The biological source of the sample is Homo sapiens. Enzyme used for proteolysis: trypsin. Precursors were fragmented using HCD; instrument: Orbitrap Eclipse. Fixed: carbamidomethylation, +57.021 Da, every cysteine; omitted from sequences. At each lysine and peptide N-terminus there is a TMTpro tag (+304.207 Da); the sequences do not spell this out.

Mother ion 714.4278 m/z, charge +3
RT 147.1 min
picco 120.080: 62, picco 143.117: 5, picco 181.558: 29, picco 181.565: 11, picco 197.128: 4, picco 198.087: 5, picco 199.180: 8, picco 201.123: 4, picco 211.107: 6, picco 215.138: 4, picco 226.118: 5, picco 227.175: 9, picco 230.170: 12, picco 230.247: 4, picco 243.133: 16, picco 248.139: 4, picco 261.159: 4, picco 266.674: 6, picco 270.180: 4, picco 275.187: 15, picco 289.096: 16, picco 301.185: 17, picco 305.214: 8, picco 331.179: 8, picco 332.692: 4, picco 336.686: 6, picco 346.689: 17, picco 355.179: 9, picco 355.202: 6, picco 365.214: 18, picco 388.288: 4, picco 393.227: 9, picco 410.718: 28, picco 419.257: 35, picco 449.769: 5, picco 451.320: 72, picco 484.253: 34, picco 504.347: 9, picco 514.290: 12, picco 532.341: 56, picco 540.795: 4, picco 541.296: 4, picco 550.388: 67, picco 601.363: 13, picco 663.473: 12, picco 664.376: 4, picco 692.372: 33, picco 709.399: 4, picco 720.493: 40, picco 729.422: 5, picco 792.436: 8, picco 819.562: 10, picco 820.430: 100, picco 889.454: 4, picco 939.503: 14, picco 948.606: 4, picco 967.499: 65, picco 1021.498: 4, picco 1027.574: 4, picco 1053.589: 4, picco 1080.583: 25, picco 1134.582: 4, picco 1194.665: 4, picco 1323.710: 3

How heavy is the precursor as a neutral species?
Take the m/z, subtract 1.00728, multiply what remains by 3, and you get 2140.262 Da.

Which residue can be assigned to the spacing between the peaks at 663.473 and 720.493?
The residue matching the gap of 57.020 is glycine (G), residue mass 57.021.

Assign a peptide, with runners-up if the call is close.
NICQFLLEVGIVK
Confidence in the match: near certain, 99%

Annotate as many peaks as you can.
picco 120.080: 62 [imm F], picco 143.117: 5 [n/a], picco 181.558: 29 [n/a], picco 181.565: 11 [n/a], picco 197.128: 4 [n/a], picco 198.087: 5 [n/a], picco 199.180: 8 [internal LL-28], picco 201.123: 4 [n/a], picco 211.107: 6 [n/a], picco 215.138: 4 [internal LE-28], picco 226.118: 5 [n/a], picco 227.175: 9 [internal LL], picco 230.170: 12 [n/a], picco 230.247: 4 [n/a], picco 243.133: 16 [internal LE], picco 248.139: 4 [n/a], picco 261.159: 4 [internal FL], picco 266.674: 6 [n/a], picco 270.180: 4 [internal VGI], picco 275.187: 15 [n/a], picco 289.096: 16 [internal CQ], picco 301.185: 17 [n/a], picco 305.214: 8 [tag ion], picco 331.179: 8 [n/a], picco 332.692: 4 [n/a], picco 336.686: 6 [n/a], picco 346.689: 17 [n/a], picco 355.179: 9 [n/a], picco 355.202: 6 [n/a], picco 365.214: 18 [n/a], picco 388.288: 4 [n/a], picco 393.227: 9 [n/a], picco 410.718: 28 [n/a], picco 419.257: 35 [b_1], picco 449.769: 5 [n/a], picco 451.320: 72 [y_1], picco 484.253: 34 [n/a], picco 504.347: 9 [a_2], picco 514.290: 12 [n/a], picco 532.341: 56 [b_2], picco 540.795: 4 [n/a], picco 541.296: 4 [n/a], picco 550.388: 67 [y_2], picco 601.363: 13 [n/a], picco 663.473: 12 [y_3], picco 664.376: 4 [a_3], picco 692.372: 33 [b_3], picco 709.399: 4 [n/a], picco 720.493: 40 [y_4], picco 729.422: 5 [n/a], picco 792.436: 8 [a_4], picco 819.562: 10 [y_5], picco 820.430: 100 [b_4], picco 889.454: 4 [n/a], picco 939.503: 14 [a_5], picco 948.606: 4 [y_6], picco 967.499: 65 [b_5], picco 1021.498: 4 [n/a], picco 1027.574: 4 [n/a], picco 1053.589: 4 [n/a], picco 1080.583: 25 [b_6], picco 1134.582: 4 [n/a], picco 1194.665: 4 [n/a], picco 1323.710: 3 [n/a]

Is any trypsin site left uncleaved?
No, none.

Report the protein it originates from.
Eukaryotic translation initiation factor 1b (EIF1B, O60739), residues 92 to 104.

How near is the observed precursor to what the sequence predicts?
+1.9 ppm, based on a calculated m/z of 714.4265.